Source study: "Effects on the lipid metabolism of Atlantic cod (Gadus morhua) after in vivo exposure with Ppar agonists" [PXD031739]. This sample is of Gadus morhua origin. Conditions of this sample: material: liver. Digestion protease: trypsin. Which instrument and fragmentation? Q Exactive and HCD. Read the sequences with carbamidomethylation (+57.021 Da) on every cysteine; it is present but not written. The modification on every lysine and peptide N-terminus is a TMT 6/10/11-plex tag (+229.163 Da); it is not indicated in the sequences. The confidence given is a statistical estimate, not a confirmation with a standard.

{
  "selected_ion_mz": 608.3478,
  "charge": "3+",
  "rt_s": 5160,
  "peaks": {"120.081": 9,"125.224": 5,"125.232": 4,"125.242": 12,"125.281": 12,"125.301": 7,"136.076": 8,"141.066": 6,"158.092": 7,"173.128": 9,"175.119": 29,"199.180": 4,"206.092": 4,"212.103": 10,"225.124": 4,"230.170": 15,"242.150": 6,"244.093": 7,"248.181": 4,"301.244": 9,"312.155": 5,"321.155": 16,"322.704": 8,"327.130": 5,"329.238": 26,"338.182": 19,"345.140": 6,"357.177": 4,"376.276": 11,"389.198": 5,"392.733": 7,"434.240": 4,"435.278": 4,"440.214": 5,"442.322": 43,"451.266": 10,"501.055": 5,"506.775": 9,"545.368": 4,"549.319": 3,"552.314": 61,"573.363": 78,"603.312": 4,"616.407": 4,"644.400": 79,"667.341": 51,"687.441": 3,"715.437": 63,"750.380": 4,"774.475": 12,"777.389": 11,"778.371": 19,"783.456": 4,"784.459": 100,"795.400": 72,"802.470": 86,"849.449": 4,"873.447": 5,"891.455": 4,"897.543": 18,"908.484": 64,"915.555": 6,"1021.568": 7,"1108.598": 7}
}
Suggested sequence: VLMAASILQDTLYR [secure]
Chemical formula: C79[13C]4H140N19[15N]O23S | Mass error: -0.5 ppm | Backbone bonds with an ion: 13 of 13 | Protein match: proteasome endopeptidase complex (psmb13a, A0A8C5FP50) | Protein's organism: Gadus morhua | Precursor neutral mass: 1822.022 Da
Labelled peaks:
136.08 imm. Y
158.09 y1-NH3
175.12 y1
230.17 tag ion
242.15 internal-LQ
244.09 internal-QD
301.24 a1
321.16 y2-NH3
327.13 internal-QDT-H2O
329.24 b1
338.18 y2
345.14 internal-QDT
357.18 internal-LQD
389.20 y6-H2O++
434.24 y3-NH3
442.32 b2
451.27 y3
545.37 a3
552.31 y4
573.36 b3
616.41 a4
644.40 b4
667.34 y5
687.44 a5
715.44 b5
774.48 a6
777.39 y6-H2O
778.37 y6-NH3
784.46 b6-H2O
795.40 y6
802.47 b6
891.46 y7-NH3
897.54 b7-H2O
908.48 y7
915.56 b7
1021.57 y8
1108.60 y9